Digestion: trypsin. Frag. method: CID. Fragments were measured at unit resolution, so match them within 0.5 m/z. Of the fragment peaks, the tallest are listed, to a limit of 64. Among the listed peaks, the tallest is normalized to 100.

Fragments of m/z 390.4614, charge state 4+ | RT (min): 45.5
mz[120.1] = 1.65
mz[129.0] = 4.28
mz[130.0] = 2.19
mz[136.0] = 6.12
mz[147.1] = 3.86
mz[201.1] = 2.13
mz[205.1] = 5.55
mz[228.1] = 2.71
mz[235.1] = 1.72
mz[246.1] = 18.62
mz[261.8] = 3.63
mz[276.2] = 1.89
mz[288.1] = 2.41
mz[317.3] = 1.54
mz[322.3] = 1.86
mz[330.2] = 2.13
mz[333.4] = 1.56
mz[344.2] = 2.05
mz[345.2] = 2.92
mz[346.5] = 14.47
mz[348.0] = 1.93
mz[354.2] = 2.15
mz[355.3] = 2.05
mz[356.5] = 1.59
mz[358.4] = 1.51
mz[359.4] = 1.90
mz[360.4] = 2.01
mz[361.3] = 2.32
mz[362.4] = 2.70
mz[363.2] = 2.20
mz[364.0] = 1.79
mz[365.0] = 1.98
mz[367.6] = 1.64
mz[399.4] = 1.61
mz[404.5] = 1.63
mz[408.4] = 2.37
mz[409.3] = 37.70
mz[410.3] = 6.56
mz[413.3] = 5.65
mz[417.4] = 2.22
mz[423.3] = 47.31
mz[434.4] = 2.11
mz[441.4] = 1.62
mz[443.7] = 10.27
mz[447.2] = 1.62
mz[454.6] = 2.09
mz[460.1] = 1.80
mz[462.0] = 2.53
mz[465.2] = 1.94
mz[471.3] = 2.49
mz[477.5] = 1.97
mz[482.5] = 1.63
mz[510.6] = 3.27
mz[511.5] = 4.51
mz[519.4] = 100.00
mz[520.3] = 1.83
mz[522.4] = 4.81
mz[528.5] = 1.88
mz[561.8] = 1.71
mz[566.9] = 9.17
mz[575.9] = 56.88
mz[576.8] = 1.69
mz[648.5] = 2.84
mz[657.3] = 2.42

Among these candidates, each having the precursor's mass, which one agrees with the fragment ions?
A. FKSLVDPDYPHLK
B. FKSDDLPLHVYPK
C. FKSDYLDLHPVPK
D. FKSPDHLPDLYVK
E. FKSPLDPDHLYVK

FKSPDHLPDLYVK, listed as D. Matched b and y ions per candidate: 7 for A, 9 for B, 7 for C, 20 for D and 18 for E.

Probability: 0.99
Ions assigned:
immonium Y: 136.0
y1+: 147.1
y2+: 246.1
b9+++: 346.5
y3+: 409.3
y3+ 13C: 410.3
b7++: 413.3
b8++: 462.0
b9++: 519.4
y4+: 522.4
b10-H2O++: 566.9
b10++: 575.9
b11++: 657.3